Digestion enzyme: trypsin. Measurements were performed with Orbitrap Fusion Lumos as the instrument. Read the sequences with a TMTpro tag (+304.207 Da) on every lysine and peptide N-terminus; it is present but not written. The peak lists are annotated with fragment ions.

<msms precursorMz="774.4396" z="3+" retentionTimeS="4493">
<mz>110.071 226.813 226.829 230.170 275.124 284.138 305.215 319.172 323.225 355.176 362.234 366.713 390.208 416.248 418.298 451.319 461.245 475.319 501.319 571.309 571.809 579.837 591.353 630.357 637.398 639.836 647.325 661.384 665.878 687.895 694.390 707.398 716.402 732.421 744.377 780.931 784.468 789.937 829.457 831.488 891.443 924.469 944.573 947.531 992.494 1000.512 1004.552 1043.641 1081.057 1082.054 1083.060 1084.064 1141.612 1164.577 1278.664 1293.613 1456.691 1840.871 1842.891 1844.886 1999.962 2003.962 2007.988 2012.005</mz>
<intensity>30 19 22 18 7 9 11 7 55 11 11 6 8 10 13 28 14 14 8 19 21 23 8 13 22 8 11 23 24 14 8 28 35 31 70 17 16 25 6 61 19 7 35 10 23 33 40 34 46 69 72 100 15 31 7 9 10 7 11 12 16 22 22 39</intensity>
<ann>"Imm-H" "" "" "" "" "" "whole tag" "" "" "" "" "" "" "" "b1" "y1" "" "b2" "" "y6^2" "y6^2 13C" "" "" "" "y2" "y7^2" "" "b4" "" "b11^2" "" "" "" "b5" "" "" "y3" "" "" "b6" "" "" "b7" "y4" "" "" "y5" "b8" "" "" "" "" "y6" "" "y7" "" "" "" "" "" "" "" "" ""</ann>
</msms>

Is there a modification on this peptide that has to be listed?
No, nothing to report.

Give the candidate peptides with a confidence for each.
LGADAVIVHHGYFWK, probability 99%

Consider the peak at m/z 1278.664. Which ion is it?
m/z 1278.664 is due to y7, that is, the last 7 residues (HHGYFWK), charge 1+.

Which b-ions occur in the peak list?
b1, b2, b4, b5, b6, b7, b8 and b11.

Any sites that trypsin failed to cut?
No site was missed.